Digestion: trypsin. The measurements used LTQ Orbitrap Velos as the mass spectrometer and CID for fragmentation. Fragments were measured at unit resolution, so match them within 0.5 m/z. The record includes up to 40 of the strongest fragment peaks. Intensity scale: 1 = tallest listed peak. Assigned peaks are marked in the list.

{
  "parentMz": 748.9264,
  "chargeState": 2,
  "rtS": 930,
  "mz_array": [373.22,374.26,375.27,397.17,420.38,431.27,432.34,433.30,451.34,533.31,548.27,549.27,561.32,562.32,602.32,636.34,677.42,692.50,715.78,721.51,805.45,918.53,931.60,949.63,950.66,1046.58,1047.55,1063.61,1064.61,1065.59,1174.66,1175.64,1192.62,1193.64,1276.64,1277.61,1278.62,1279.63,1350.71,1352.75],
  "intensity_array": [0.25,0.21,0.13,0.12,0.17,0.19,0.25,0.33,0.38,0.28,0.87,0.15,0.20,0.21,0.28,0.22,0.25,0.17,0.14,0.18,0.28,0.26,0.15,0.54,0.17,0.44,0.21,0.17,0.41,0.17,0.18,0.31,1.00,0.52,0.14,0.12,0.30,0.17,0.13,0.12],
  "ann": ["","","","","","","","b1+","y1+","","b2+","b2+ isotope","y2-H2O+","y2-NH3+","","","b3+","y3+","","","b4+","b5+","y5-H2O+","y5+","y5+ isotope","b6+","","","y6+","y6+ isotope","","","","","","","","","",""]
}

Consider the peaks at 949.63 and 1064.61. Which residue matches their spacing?
Gap of 114.98 observed, consistent with residue mass 115.03 for aspartate (D).

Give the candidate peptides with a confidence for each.
1) (itraq8)-QDEQLQK(itraq8) | 99%